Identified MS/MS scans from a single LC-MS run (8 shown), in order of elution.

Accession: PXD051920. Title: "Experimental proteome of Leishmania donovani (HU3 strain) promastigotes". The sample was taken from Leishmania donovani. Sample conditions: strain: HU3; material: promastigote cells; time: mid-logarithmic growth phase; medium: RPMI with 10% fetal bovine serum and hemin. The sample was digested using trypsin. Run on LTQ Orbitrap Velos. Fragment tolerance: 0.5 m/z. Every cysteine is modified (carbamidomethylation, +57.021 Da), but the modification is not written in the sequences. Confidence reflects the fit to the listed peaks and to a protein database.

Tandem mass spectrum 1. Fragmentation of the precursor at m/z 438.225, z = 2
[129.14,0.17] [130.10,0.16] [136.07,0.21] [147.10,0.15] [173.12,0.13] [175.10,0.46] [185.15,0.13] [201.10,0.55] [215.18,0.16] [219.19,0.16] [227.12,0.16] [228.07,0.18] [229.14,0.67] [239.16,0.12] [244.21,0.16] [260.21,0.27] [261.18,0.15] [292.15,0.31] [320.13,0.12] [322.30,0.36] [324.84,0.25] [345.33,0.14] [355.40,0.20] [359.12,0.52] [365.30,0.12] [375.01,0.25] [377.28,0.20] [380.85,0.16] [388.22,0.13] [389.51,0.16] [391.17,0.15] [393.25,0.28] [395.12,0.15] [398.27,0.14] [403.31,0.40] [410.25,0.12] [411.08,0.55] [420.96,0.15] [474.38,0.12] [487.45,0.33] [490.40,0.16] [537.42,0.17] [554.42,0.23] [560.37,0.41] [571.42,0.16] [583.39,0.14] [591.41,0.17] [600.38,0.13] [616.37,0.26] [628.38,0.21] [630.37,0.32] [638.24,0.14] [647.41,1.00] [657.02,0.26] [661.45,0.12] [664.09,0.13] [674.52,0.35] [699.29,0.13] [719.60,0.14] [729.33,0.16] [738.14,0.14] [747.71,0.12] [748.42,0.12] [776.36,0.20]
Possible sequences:
1. VEEEEIK, probability 95%
Mods: none
Formula: C37H62N8O16
Backbone bonds with an ion: 4 of 6
Ions assigned:
| m/z | ion |
|---|---|
| 147.10 | y1 +K |
| 260.21 | y2 +I |
| 647.41 | y5 +EEE |
| 776.36 | y6 +E |
| 229.14 | b2 +VE |
| 616.37 | b5 +EEE |
| 729.33 | b6 +I |
| 129.14 | y1-H2O |
| 201.10 | a2 |

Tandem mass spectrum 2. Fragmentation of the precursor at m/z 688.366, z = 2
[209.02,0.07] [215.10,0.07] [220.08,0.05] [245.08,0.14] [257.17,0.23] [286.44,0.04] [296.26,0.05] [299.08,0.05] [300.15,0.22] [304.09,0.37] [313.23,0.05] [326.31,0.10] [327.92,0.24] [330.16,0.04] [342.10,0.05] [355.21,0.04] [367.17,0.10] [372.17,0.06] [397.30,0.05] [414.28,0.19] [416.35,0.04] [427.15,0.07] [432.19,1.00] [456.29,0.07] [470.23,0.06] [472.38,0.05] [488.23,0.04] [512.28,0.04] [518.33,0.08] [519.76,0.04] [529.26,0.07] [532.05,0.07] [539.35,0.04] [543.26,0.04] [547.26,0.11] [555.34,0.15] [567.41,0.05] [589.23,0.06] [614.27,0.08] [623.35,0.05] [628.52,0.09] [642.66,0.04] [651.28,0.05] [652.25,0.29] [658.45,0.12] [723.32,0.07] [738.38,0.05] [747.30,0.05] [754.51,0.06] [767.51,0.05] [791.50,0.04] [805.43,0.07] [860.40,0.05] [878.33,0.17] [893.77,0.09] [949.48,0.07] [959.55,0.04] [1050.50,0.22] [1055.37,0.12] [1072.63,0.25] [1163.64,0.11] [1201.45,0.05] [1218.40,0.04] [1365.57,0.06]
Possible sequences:
1. LVLTASDEKDER, probability 99%
Mods: none
Formula: C57H98N16O23
Backbone bonds with an ion: 7 of 11
Ions assigned:
| m/z | ion |
|---|---|
| 304.09 | y2 +ER |
| 547.26 | y4 +KD |
| 791.50 | y6 +DE |
| 878.33 | y7 +S |
| 949.48 | y8 +A |
| 1050.50 | y9 +T |
| 1163.64 | y10 +L |
| 326.31 | b3 +LVL |
| 1072.63 | b10 |
| 529.26 | y4-H2O |
| 658.45 | y5-H2O |
| 860.40 | y7-H2O |
| 567.41 | b6-H2O |

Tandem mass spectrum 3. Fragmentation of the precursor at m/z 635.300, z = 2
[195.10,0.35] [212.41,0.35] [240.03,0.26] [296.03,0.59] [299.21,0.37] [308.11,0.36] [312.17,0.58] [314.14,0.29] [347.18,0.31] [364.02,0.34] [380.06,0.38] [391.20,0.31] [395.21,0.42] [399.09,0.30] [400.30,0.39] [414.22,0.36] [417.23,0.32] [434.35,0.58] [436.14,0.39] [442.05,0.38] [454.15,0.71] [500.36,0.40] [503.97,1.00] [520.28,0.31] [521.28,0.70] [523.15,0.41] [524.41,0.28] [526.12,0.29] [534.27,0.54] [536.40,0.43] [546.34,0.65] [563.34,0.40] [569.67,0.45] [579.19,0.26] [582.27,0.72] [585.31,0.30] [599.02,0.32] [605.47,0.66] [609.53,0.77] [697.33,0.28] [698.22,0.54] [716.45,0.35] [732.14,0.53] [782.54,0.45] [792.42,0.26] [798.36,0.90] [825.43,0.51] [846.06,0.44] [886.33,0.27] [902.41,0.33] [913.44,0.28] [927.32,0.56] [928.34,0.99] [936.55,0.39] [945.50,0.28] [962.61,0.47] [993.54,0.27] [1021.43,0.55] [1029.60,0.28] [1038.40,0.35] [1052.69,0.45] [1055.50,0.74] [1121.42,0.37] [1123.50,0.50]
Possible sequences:
1. LTQETDQFCK, probability 99%
Mods: only the fixed ones
Formula: C53H84N14O20S
Backbone bonds with an ion: 8 of 9
Ions assigned:
| m/z | ion |
|---|---|
| 454.15 | y3 +FCK |
| 582.27 | y4 +Q |
| 697.33 | y5 +D |
| 798.36 | y6 +T |
| 927.32 | y7 +E |
| 1055.50 | y8 +Q |
| 579.19 | y9++ +T |
| 1123.50 | b9 |
| 945.50 | b8-H2O |

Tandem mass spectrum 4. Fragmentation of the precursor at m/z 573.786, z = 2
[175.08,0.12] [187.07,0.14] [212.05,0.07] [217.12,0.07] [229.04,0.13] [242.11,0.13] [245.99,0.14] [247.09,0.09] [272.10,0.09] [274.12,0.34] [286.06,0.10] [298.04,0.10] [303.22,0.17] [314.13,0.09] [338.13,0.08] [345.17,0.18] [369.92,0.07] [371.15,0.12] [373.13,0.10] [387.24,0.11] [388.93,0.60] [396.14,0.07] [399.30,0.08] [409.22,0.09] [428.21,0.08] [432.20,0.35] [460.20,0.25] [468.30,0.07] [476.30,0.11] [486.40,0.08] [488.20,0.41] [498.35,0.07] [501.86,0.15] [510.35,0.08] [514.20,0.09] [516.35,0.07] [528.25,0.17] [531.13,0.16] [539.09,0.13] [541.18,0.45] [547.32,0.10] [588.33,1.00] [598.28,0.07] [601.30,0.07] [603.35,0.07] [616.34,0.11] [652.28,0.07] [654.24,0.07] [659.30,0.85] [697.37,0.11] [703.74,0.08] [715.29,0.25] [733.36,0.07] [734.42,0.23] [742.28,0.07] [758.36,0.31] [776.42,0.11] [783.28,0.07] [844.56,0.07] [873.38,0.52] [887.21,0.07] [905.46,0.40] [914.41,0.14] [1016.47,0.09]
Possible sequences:
1. SWDVAGVEQR, probability 99%
Mods: none
Formula: C49H75N15O17
Backbone bonds with an ion: 8 of 9
Ions assigned:
| m/z | ion |
|---|---|
| 175.08 | y1 +R |
| 303.22 | y2 +Q |
| 432.20 | y3 +E |
| 588.33 | y5 +GV |
| 659.30 | y6 +A |
| 758.36 | y7 +V |
| 873.38 | y8 +D |
| 274.12 | b2 +SW |
| 388.93 | b3 +D |
| 488.20 | b4 +V |
| 616.34 | b6 +AG |
| 715.29 | b7 +V |
| 286.06 | y2-NH3 |
| 514.20 | y4-NH3 |
| 541.18 | b5-H2O |
| 598.28 | b6-H2O |
| 697.37 | b7-H2O |
| 245.99 | a2 |
| 460.20 | a4 |

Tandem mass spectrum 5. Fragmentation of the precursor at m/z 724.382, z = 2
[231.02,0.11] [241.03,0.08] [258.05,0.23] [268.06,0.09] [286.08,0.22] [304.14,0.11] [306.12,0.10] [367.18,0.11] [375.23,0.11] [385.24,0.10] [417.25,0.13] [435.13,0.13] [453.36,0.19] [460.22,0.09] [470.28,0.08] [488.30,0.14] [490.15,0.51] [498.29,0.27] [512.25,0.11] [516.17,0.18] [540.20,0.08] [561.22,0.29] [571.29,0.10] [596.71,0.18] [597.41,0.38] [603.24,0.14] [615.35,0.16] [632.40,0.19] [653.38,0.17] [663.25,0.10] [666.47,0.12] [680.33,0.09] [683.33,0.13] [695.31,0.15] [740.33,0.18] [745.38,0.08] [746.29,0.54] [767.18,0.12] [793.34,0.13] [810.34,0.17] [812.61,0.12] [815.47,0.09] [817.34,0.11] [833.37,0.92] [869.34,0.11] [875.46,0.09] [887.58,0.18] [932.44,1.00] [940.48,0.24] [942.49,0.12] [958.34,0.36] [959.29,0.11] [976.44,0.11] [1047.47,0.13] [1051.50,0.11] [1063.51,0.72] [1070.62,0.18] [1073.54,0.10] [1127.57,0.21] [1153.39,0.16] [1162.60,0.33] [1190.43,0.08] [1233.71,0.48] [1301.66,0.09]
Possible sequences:
1. TIAVMVSNAADVEK, probability 99%
Mods: none
Formula: C61H106N16O22S
Backbone bonds with an ion: 11 of 13
Ions assigned:
| m/z | ion |
|---|---|
| 375.23 | y3 +VEK |
| 490.15 | y4 +D |
| 561.22 | y5 +A |
| 632.40 | y6 +A |
| 746.29 | y7 +N |
| 833.37 | y8 +S |
| 417.25 | y8++ |
| 932.44 | y9 +V |
| 1063.51 | y10 +M |
| 1162.60 | y11 +V |
| 1233.71 | y12 +A |
| 286.08 | b3 +TIA |
| 385.24 | b4 +V |
| 516.17 | b5 +M |
| 615.35 | b6 +V |
| 887.58 | b9 +SNA |
| 958.34 | b10 +A |
| 1073.54 | b11 +D |
| 1301.66 | b13 +VE |
| 268.06 | b3-H2O |
| 367.18 | b4-H2O |
| 498.29 | b5-H2O |
| 597.41 | b6-H2O |
| 869.34 | b9-H2O |
| 940.48 | b10-H2O |
| 488.30 | a5 |
| 258.05 | a3 or y2-H2O |
| 959.29 | b10 isotope |

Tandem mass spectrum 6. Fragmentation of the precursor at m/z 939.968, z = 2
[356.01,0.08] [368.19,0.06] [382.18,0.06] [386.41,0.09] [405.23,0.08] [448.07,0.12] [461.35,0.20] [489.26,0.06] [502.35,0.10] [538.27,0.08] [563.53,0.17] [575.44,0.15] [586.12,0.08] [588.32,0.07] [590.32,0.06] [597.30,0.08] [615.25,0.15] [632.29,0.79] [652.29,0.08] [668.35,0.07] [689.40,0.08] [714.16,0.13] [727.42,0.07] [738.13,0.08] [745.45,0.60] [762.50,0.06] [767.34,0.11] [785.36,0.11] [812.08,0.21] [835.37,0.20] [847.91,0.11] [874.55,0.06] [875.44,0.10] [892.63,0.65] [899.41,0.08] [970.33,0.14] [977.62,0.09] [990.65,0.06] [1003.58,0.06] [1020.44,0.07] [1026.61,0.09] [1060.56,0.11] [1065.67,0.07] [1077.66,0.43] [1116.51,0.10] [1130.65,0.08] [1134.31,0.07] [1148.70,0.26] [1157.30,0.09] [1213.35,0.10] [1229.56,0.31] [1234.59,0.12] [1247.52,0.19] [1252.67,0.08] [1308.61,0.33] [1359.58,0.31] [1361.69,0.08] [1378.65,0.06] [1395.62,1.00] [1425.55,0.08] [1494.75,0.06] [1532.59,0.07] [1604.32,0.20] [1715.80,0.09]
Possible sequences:
1. ANAQVSCAGQFIGNNLSK, probability 99%
Mods: only the fixed ones
Formula: C78H127N25O27S
Backbone bonds with an ion: 14 of 17
Ions assigned:
| m/z | ion |
|---|---|
| 461.35 | y4 |
| 575.44 | y5 +N |
| 632.29 | y6 +G |
| 745.45 | y7 +I |
| 892.63 | y8 +F |
| 1020.44 | y9 +Q |
| 1077.66 | y10 +G |
| 1148.70 | y11 +A |
| 1308.61 | y12 +C |
| 1395.62 | y13 +S |
| 1494.75 | y14 +V |
| 812.08 | y15++ +Q |
| 847.91 | y16++ +A |
| 1134.31 | b11 |
| 1247.52 | b12 +I |
| 1532.59 | b15 +GNN |
| 615.25 | y6-NH3 |
| 727.42 | y7-H2O |
| 874.55 | y8-H2O |
| 875.44 | y8-NH3 |
| 1003.58 | y9-NH3 |
| 1060.56 | y10-NH3 |
| 1130.65 | y11-H2O |
| 1378.65 | y13-NH3 |
| 689.40 | y13-H2O++ |
| 368.19 | b4-NH3 |
| 714.16 | b7-NH3 |
| 785.36 | b8-NH3 |
| 970.33 | b10-NH3 |
| 1116.51 | b11-H2O |
| 1229.56 | b12-H2O |
| 1715.80 | b17-NH3 |

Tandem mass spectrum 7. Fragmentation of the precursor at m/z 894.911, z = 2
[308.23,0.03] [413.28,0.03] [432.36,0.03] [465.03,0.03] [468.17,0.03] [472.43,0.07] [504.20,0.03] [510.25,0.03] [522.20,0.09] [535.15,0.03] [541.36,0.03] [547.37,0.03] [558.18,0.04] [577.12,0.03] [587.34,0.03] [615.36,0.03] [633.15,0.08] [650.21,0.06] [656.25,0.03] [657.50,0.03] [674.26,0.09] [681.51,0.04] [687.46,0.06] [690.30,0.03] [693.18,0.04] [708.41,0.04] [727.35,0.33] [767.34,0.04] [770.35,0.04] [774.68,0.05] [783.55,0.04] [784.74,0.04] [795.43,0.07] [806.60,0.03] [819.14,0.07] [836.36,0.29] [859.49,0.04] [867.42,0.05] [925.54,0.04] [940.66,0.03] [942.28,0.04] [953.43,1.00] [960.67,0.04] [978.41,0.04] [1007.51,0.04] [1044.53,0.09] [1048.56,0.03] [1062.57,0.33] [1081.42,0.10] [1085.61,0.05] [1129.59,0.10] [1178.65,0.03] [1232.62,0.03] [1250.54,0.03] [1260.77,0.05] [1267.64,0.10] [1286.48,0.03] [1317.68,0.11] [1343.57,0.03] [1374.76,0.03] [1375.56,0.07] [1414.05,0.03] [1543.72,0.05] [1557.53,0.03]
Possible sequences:
1. WGYDWQPEPGTPEAR, probability 90%
Mods: none
Formula: C82H109N21O25
Backbone bonds with an ion: 6 of 14
Ions assigned:
| m/z | ion |
|---|---|
| 472.43 | y4 |
| 727.35 | y7 +PGT |
| 953.43 | y9 +PE |
| 1081.42 | y10 +Q |
| 541.36 | y10++ |
| 1267.64 | y11 +W |
| 522.20 | b4 |
| 708.41 | b5 +W |
| 836.36 | b6 +Q |
| 1062.57 | b8 +PE |
| 1317.68 | b11 +PGT |
| 1543.72 | b13 +PE |
| 1250.54 | y11-NH3 |
| 504.20 | b4-H2O |
| 690.30 | b5-H2O |
| 1044.53 | b8-H2O |

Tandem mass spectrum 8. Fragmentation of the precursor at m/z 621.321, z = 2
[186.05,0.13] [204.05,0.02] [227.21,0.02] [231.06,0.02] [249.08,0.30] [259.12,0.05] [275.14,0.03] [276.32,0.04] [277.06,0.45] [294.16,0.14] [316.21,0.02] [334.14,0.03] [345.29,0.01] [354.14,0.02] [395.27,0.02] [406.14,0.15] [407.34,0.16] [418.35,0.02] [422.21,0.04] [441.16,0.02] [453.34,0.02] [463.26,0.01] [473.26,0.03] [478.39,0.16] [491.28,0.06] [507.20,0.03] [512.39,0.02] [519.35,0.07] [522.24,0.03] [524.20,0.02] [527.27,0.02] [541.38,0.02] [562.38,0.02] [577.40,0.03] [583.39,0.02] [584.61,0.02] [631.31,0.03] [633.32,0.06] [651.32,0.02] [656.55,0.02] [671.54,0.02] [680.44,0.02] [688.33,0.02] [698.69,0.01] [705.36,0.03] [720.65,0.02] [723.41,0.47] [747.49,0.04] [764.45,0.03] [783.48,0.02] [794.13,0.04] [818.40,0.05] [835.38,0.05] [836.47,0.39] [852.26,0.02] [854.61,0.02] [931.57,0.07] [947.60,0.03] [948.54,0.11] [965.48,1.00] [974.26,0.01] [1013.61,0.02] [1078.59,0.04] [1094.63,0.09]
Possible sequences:
1. FEELNMALFK, probability 99%
Mods: none
Formula: C58H88N12O16S
Backbone bonds with an ion: 8 of 9
Ions assigned:
| m/z | ion |
|---|---|
| 294.16 | y2 +FK |
| 407.34 | y3 +L |
| 478.39 | y4 +A |
| 723.41 | y6 +NM |
| 836.47 | y7 +L |
| 965.48 | y8 +E |
| 1094.63 | y9 +E |
| 277.06 | b2 +FE |
| 406.14 | b3 +E |
| 519.35 | b4 +L |
| 633.32 | b5 +N |
| 764.45 | b6 +M |
| 835.38 | b7 +A |
| 948.54 | b8 +L |
| 276.32 | y2-H2O |
| 705.36 | y6-H2O |
| 947.60 | y8-H2O |
| 259.12 | b2-H2O |
| 931.57 | b8-NH3 |
| 1078.59 | b9-NH3 |
| 249.08 | a2 |
| 491.28 | a4 |